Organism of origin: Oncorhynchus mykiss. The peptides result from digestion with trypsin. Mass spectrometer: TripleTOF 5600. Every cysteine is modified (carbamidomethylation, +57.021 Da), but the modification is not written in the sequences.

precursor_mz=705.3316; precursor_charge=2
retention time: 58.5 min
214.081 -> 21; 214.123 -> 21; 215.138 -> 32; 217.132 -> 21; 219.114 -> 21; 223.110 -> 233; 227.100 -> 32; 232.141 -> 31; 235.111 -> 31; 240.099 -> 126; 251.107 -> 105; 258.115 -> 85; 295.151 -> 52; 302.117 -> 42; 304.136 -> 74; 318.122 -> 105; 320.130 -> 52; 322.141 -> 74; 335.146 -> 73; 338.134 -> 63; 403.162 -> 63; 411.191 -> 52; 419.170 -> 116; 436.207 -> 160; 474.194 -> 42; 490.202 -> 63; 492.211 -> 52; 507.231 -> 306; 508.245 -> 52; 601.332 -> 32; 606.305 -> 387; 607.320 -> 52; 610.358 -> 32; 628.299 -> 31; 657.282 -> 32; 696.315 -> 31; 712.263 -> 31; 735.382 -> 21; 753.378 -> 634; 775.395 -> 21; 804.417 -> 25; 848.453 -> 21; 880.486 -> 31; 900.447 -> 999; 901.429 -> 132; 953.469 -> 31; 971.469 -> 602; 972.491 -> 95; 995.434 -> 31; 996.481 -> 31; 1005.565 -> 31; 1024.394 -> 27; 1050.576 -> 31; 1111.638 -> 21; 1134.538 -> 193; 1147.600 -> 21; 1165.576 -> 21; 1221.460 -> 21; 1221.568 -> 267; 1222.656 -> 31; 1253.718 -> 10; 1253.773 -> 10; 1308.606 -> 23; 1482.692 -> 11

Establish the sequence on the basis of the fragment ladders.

Precursor record: m/z 705.3316 | charge 2+ | neutral mass 1408.649 Da.

y ions read from the C-terminal end; the starting point is water plus a proton (19.018):
y2 335.146: +316.128 = maybe C(+57.02) + R; order not shown
y4 507.231: +172.085 = maybe A + T; order not shown
y5 606.305: +99.074 = V
y6 753.378: +147.073 = F
y7 900.447: +147.069 = F
y8 971.469: +71.022 = A
y9 1134.538: +163.069 = Y
y10 1221.568: +87.030 = S
y11 1308.606: +87.038 = S
Last y ion to whole peptide (MH+): 101.05 = T

That gives TSSYAFFV{172.085}{316.128}; these steps do not settle the rest.

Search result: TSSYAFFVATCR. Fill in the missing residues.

172.085 = AT (calculated 172.085)
316.128 = C(cam)R (calculated 316.132)
Calculated mass 1408.645 Da; observed 1408.649 Da.

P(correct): 0.99
Interpreted peaks: int AF = 219.114; y2-NH3 = 318.122; int SYA = 322.141; y2 = 335.146; int SSY = 338.134; y3-NH3 = 419.170; y4-NH3 = 490.202; b5-H2O = 492.211; y4 = 507.231; y5 = 606.305; b6 = 657.282; prec-H2O++ = 696.315; y6 = 753.378; y7 = 900.447; y8-H2O = 953.469; y8 = 971.469; y9 = 1134.538; y10 = 1221.568; y11 = 1308.606